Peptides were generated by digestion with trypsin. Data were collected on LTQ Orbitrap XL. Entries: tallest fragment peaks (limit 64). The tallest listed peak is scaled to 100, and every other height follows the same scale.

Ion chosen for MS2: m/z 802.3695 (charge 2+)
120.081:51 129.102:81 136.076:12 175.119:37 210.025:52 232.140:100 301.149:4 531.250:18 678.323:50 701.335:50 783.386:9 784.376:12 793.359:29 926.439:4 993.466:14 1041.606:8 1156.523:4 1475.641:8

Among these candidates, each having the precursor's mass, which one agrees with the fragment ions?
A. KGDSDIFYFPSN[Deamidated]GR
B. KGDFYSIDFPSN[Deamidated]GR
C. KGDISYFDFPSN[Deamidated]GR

Candidate B. The b and y ions that match come to 7 for A, 10 for B and 8 for C.

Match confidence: high
Assignments: 175.119 y1, 232.140 y2, 531.250 y5, 678.323 y6, 793.359 y7, 993.466 y9, 1156.523 y10, 1475.641 y13, 301.149 b3, 926.439 b8, 120.081 imm F, 136.076 imm Y